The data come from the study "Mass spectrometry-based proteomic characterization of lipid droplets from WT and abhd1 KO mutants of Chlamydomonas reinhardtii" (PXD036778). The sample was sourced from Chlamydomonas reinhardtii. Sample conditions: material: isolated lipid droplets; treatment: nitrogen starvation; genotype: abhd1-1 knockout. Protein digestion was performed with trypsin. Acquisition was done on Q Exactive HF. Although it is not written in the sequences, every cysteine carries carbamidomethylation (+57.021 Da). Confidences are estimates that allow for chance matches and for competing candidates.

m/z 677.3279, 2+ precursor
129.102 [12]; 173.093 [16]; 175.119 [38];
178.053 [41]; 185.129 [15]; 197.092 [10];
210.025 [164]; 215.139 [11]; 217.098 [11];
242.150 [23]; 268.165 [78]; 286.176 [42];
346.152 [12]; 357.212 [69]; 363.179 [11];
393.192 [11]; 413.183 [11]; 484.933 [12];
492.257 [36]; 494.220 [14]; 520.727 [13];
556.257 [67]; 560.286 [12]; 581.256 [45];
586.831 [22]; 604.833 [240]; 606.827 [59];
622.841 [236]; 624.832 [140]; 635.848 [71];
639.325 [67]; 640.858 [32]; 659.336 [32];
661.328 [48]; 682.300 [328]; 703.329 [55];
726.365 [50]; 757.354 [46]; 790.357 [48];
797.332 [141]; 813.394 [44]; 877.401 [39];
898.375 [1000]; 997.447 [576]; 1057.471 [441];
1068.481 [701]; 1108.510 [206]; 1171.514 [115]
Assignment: ATIAVTDTSMGMR
Conf.: 99%
Modifications: none | Molecular formula: C54H96N16O20S2 | Theoretical neutral mass: 1352.6428 Da | Precursor mass error: -1.2 ppm | Matched intensity: 56% | Bonds covered: 10 of 12 | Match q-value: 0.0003 | Measured neutral mass: 1352.641 Da | Order not shown by the fragments: A1-T2, G11-M12
Fragment ions:
175.12 → y_1
363.18 → y_3
494.22 → y_4
581.26 → y_5
682.30 → y_6
797.33 → y_7
898.38 → y_8
997.45 → y_9
1068.48 → y_10
173.09 → b_2
286.18 → b_3
357.21 → b_4
346.15 → y_3-NH3
268.17 → b_3-H2O
185.13 → int IA
215.14 → int TI